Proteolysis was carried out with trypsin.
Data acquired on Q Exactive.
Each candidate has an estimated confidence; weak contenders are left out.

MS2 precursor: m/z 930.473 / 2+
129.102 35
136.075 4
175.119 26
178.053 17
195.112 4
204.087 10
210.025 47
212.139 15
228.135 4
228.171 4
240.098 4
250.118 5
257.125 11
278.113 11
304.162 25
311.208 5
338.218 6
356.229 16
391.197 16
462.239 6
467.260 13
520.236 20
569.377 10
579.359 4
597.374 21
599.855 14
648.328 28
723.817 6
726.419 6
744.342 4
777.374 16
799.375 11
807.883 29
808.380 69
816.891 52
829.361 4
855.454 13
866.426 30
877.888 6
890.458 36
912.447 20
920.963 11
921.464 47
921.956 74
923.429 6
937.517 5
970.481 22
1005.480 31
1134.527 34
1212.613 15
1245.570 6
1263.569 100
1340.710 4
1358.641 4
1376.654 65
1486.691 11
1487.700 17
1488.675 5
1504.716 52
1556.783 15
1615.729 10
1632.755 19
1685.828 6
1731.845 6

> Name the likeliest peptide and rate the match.
KVQQIEEDLEKSEER (firm, 99%)

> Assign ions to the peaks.
175.12 = y1, 228.14 = internal VQ, 228.17 = b2, 257.13 = internal QQ, 304.16 = y2, 338.22 = b3-H2O, 356.23 = b3, 467.26 = b4-NH3, 520.24 = y4, 569.38 = a5, 579.36 = b5-H2O, 597.37 = b5, 648.33 = y5, 726.42 = b6, 744.34 = y12-NH3++, 777.37 = y6, 807.88 = y13-H2O++, 808.38 = y13-NH3++, 816.89 = y13++, 855.45 = b7, 866.43 = y14++, 890.46 = y7, 921.46 = p-H2O++, 921.96 = p-NH3++, 970.48 = b8, 1005.48 = y8, 1134.53 = y9, 1212.61 = b10, 1245.57 = y10-H2O, 1263.57 = y10, 1340.71 = b11, 1358.64 = y11-H2O, 1376.65 = y11, 1486.69 = y12-H2O, 1487.70 = y12-NH3, 1504.72 = y12, 1556.78 = b13, 1615.73 = y13-NH3, 1632.76 = y13, 1685.83 = b14, 1731.85 = y14

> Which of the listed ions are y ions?
y1, y2, y4, y5, y6, y7, y8, y9, y10, y11, y12, y13 and y14.

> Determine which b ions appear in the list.
b2, b3, b5, b6, b7, b8, b10, b11, b13 and b14.